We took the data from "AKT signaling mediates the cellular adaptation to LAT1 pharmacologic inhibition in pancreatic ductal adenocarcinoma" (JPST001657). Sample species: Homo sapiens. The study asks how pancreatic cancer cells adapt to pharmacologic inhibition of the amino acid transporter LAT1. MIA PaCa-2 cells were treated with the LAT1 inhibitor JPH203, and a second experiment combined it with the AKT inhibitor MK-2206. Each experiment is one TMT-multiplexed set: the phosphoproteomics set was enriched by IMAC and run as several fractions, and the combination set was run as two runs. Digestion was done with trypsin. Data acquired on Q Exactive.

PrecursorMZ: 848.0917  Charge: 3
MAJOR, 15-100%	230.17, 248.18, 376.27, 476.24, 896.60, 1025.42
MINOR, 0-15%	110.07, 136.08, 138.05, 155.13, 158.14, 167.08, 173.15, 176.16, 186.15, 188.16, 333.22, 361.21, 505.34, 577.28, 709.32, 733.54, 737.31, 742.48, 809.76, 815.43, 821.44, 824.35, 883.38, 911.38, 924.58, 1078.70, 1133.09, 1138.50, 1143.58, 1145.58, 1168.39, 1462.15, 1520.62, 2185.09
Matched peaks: cleaved tag at 230.17 | y1 at 376.27 | b2 at 476.24 | b7 at 1025.42 | y3 at 896.60 | b5 at 824.35 | b8 at 1138.50 | b4 at 737.31 | y2 at 733.54 | p-H3PO4 3+ at 815.43 | b1 at 361.21 | b3 at 577.28 | y4 2+ at 505.34 | y5-H3PO4 at 1078.70 | a6 at 883.38 | immonium Y at 136.08 | a1 at 333.22 | b6 at 911.38 | a4 at 709.32
Proposed sequence: [TMT6plex]-MDTC[Carbamidomethyl]SSNLNNS[Phospho]IYK[TMT6plex]K[TMT6plex], 99%
Modifications: a TMT 6/10/11-plex tag on the N-terminus, carbamidomethylation on C4, phosphorylation on S11, a TMT 6/10/11-plex tag on K14 and a TMT 6/10/11-plex tag on K15 | Molecular formula: C96[13C]12H180N24[15N]3O36PS2 | Theoretical neutral mass: 2541.2577 Da | Mass error: -1.7 ppm | Bond coverage: 12 of 14 | Protein: Proteinase-activated receptor 1 (F2R, P25116) | Species: Homo sapiens | Precursor neutral mass: 2541.253 Da